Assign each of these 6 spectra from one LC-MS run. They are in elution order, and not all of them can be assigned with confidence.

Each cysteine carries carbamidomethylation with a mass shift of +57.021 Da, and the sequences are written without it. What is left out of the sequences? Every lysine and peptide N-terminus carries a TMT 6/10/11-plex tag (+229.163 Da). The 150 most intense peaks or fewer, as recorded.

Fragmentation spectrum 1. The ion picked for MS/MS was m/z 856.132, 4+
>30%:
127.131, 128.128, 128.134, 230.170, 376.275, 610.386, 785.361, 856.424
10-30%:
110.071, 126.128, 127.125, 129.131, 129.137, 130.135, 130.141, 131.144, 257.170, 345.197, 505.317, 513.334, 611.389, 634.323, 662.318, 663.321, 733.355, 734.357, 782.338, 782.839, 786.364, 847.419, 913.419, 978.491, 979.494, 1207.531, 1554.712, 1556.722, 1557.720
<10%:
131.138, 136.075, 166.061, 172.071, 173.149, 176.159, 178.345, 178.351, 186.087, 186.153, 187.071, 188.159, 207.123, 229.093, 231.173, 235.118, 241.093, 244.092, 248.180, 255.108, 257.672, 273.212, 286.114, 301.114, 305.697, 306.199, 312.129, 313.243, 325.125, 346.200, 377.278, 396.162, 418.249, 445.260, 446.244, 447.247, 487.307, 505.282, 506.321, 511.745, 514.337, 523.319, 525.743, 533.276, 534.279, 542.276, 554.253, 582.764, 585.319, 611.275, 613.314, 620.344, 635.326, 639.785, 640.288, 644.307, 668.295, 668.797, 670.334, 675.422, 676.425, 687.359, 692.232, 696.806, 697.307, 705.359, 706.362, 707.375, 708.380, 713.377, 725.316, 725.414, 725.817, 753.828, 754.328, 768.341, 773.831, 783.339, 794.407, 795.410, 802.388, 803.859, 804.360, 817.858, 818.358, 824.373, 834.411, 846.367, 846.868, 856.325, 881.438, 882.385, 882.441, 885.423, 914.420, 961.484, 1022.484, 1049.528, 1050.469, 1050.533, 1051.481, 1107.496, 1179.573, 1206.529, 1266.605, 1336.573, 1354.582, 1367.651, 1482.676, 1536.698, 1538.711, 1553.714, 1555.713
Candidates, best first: no peptide assigned
Measured neutral mass: 3420.499 Da

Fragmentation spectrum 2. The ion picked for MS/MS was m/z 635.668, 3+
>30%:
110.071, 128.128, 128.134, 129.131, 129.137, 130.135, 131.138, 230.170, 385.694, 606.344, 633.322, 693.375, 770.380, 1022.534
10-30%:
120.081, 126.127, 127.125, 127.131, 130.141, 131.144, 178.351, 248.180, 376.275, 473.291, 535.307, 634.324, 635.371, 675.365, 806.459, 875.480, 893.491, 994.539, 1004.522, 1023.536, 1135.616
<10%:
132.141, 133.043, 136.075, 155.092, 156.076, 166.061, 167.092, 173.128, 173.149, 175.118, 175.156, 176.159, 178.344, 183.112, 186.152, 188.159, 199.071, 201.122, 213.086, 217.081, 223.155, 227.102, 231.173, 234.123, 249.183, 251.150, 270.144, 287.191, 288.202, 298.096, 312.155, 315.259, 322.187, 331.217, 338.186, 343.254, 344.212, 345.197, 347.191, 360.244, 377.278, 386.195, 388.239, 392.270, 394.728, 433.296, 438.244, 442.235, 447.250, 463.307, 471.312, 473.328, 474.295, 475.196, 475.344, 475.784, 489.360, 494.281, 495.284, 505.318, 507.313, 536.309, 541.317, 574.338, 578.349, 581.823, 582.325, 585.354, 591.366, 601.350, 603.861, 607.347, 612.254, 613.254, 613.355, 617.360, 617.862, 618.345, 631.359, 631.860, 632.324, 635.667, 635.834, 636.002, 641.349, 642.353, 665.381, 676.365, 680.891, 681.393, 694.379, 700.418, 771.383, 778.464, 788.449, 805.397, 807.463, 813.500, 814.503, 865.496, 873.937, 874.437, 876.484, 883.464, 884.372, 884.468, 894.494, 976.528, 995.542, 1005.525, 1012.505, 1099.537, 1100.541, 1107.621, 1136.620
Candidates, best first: {"GTFASLSELHCD(-h2o)K": "90%"}
Molecular formula: C78[13C]8H135N19[15N]2O25S
Measured neutral mass: 1903.982 Da
Fragment matches: imm(H) 110.071, imm(F) 120.081, reporter 126.127, reporter 127.125, reporter 127.131, reporter 128.128, reporter 128.134, reporter 129.131, reporter 129.137, reporter 130.135, reporter 130.141, reporter 131.138, reporter 131.144, reporter iso1 132.141, imm(C(cam)) 133.043, internal SL-CO 173.128, internal SL-H2O 183.112, internal SE-H2O 199.071, internal SL 201.122, internal SE 217.081, internal LH-CO 223.155, intact tag 230.170, intact tag iso1 231.173, internal LH 251.150, b1 287.191, internal HC 298.096, a2 360.244, y1 376.275, y1 iso1 377.278, y4++ 385.694, y4++ iso1 386.195, b2 388.239, y5++ 442.235, y2 473.291, y2 iso1 474.295, a3 507.313, b3 535.307, b3 iso1 536.309, a4 578.349, b4 606.344, b4 iso1 607.347, y3 633.322, y3 iso1 634.324, precursor+++ 635.667, precursor+++ iso1 636.002, a5 665.381, b5-H2O 675.365, b5-H2O iso1 676.365, b5 693.375, b5 iso1 694.379, y4 770.380, y4 iso1 771.383, a6 778.464, b6-H2O 788.449, b6 806.459, b6 iso1 807.463, a7 865.496, b7-H2O 875.480, b7-H2O iso1 876.484, y5 883.464, y5 iso1 884.468, b7 893.491, b7 iso1 894.494, a8 994.539, a8 iso1 995.542, b8-H2O 1004.522, b8-H2O iso1 1005.525, y6 1012.505, b8 1022.534, b8 iso1 1023.536, y7 1099.537, y7 iso1 1100.541, a9 1107.621, b9 1135.616, b9 iso1 1136.620

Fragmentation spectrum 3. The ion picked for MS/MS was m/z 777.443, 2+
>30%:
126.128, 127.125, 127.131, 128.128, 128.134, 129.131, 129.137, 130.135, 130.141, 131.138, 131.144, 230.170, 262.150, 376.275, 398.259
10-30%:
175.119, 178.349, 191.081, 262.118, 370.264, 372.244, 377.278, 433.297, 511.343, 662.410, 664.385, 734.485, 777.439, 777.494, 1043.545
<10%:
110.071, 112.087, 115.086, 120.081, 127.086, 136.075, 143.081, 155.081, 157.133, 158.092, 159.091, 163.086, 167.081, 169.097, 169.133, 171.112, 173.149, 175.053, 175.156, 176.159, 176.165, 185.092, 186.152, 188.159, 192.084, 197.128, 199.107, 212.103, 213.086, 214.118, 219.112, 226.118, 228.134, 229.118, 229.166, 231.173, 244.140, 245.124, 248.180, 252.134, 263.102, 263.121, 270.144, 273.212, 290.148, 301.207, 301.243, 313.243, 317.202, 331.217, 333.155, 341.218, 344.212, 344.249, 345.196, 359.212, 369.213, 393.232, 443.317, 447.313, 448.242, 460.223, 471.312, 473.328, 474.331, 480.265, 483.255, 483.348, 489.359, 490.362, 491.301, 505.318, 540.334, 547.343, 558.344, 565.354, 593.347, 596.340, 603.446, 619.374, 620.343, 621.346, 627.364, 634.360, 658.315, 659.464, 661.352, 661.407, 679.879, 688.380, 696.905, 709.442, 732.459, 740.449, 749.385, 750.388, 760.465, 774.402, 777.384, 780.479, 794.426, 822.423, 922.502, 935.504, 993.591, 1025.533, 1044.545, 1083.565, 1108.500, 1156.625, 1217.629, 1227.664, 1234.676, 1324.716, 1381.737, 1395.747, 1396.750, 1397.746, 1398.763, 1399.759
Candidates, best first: {"PAIPTAVNLADSR": "99%"}
Molecular formula: C65[13C]4H117N18[15N]O21
Source protein: Serine/arginine repetitive matrix protein 2 (SRRM2, Q9UQ35)
Measured neutral mass: 1552.871 Da
Fragment matches: imm(R-NH3) 112.087, reporter 126.128, reporter 127.125, reporter 127.131, reporter 128.128, reporter 128.134, reporter 129.131, reporter 129.137, reporter 130.135, reporter 130.141, reporter 131.138, reporter 131.144, y1-NH3 158.092, y1 175.119, intact tag 230.170, intact tag iso1 231.173, y2-H2O 244.140, y2-NH3 245.124, internal PTA-H2O 252.134, y2 262.150, internal PTA 270.144, internal PTAV 369.213, a2 370.264, b2 398.259, internal PTAVN 483.255, a3 483.348, b3 511.343, internal PTAVNL 596.340, y6-NH3 658.315, b5 709.442, y7 774.402, precursor++ 777.439, b6 780.479, b8 993.591, y10-H2O 1025.533, y10 1043.545, y10 iso1 1044.545, y11 1156.625, y12 1227.664

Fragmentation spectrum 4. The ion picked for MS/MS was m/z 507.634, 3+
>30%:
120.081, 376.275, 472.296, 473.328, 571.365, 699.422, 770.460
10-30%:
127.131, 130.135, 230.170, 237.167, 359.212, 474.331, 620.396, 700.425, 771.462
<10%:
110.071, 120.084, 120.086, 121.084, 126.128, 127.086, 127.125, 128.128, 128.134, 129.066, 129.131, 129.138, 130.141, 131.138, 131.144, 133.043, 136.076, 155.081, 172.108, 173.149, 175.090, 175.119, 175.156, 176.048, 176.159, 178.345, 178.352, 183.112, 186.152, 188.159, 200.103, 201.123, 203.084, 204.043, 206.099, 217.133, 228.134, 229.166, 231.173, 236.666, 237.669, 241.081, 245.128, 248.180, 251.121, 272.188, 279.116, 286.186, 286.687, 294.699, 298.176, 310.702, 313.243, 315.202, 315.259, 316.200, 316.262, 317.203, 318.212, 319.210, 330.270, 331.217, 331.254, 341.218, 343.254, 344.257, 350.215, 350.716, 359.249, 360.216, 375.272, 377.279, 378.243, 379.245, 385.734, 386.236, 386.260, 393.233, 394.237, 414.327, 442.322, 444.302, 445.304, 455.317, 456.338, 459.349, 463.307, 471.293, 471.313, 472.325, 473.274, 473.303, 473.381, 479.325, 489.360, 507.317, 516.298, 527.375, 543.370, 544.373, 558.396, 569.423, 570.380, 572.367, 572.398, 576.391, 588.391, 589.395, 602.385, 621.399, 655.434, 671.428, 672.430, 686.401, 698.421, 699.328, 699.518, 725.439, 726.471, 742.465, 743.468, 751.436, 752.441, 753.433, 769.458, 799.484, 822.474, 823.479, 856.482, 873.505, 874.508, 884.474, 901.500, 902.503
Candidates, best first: {"ELVQAMFPK": "99%"}
Molecular formula: C65[13C]8H119N13[15N]2O17S
Source protein: Ataxin-10 (ATXN10, Q9UBB4)
Measured neutral mass: 1519.880 Da
Fragment matches: imm(F) 120.081, imm(F) iso1 121.084, reporter 126.128, reporter 127.125, reporter 127.131, reporter 128.128, reporter 128.134, reporter 129.131, reporter 129.138, reporter 130.135, reporter 130.141, reporter 131.138, reporter 131.144, internal QA-CO 172.108, internal AM-CO 175.090, internal QA 200.103, internal AM 203.084, internal FP-CO 217.133, internal VQ 228.134, intact tag 230.170, intact tag iso1 231.173, y2++ 237.167, y2++ iso1 237.669, internal FP 245.128, internal MF-CO 251.121, internal MF 279.116, y3++ 310.702, a1 331.217, internal LVQ 341.218, b1 359.212, y1-NH3 359.249, b1 iso1 360.216, y1 376.275, y1 iso1 377.279, a2 444.302, a2 iso1 445.304, y2-H2O 455.317, b2 472.296, b2 iso1 473.303, y2 473.328, y2 iso1 474.331, a3 543.370, a3 iso1 544.373, b3 571.365, b3 iso1 572.367, y3-H2O 602.385, y3 620.396, y3 iso1 621.399, a4 671.428, a4 iso1 672.430, b4 699.422, b4 iso1 700.425, a5 742.465, a5 iso1 743.468, y4 751.436, y4 iso1 752.441, b5-NH3 753.433, b5 770.460, b5 iso1 771.462, y5 822.474, y5 iso1 823.479, a6 873.505, a6 iso1 874.508, b6-NH3 884.474, b6 901.500, b6 iso1 902.503

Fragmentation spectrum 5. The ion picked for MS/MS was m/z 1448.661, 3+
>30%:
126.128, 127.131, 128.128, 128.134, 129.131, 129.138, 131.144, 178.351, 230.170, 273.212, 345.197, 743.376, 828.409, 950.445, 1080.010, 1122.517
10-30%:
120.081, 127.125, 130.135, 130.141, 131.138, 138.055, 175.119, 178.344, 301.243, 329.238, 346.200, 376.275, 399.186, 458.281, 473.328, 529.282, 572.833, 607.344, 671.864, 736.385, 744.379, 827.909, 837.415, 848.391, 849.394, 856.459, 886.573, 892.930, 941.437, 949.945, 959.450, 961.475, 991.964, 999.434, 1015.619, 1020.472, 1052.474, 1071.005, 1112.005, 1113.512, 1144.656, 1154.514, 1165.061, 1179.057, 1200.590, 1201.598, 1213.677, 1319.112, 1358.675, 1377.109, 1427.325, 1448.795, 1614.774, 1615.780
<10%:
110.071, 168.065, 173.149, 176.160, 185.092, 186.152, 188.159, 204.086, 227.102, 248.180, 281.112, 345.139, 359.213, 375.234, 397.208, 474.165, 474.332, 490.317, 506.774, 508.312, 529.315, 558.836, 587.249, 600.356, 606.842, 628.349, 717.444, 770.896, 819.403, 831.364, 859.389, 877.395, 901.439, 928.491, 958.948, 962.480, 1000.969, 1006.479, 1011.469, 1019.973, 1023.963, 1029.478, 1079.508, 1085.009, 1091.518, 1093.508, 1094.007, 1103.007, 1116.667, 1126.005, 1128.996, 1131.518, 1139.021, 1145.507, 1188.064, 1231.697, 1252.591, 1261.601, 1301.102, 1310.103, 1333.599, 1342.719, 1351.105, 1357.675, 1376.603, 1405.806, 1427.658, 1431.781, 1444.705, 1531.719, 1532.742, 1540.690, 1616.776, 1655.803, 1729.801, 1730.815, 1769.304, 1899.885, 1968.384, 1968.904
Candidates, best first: {"DPSVDITQDLVDESEEERFDDM(ox)SSPGLELPSCELSR via the M+2 peak": "80%", "DPSVDITQDLVDESEEERFDDMSSP(ox)GLELPSCELSR via the M+2 peak": "10%"}
Measured neutral mass: 4342.961 Da (M+2 peak)
Fragment matches (best match): imm(F) 120.081, reporter 126.128, reporter 127.125, reporter 127.131, reporter 128.128, reporter 128.134, reporter 129.131, reporter 129.138, reporter 130.135, reporter 130.141, reporter 131.138, reporter 131.144, y1 175.119, intact tag 230.170, b1 345.197, b1 iso1 346.200, y3 375.234, b3 529.282, a4 600.356, b4 628.349, b5 743.376, b5 iso1 744.379, y7-NH3 831.364, y7 848.391, y7 iso1 849.394, b6 856.459, y8 961.475, y8 iso1 962.480, b9 1200.590, b9 iso1 1201.598, y12 1357.675, y12 iso1 1358.675, y13 1444.705, y15-CH4SO 1614.774, y15-CH4SO iso1 1615.780, y15-CH4SO iso2 1616.776, y16-CH4SO 1729.801, y16-CH4SO iso1 1730.815

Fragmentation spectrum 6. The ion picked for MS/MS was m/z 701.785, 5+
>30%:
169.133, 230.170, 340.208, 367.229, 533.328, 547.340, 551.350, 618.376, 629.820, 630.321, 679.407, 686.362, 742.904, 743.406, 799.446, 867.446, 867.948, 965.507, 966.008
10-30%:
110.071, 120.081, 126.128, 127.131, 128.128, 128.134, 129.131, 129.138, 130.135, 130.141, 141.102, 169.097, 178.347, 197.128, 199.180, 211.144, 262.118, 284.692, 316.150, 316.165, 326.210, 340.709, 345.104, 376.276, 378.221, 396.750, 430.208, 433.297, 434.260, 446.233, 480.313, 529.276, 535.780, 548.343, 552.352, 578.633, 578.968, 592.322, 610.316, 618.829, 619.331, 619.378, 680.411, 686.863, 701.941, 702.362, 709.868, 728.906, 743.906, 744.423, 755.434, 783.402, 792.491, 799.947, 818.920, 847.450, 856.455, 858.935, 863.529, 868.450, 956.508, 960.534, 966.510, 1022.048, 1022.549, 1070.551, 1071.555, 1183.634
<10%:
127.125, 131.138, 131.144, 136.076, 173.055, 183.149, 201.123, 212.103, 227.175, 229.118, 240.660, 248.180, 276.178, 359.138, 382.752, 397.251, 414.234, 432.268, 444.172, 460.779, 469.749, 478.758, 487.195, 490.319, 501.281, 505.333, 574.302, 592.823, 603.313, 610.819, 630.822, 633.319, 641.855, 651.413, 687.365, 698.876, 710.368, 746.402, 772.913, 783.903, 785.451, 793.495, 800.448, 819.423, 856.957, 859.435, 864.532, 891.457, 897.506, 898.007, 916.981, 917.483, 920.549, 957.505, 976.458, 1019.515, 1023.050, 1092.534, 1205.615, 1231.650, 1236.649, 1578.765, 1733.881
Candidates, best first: none found
Measured neutral mass: 3503.889 Da

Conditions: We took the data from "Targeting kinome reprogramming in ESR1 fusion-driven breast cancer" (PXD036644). The study covers Homo sapiens and Mus musculus. The study profiles proteome, phosphoproteome and enriched kinome of estrogen receptor-positive breast cancer patient-derived xenograft tumors, including ESR1 fusion-driven models, to find kinase reprogramming that could be targeted. Tumors were compared in multiplexed TMT experiments with deep fractionation and by targeted kinobead assays. Recorded for this sample: material: patient-derived xenograft tumor; clinical group: ER-positive breast cancer; fraction: 04. The digestion used trypsin. Fragmentation was carried out by HCD, with LTQ Orbitrap as the instrument.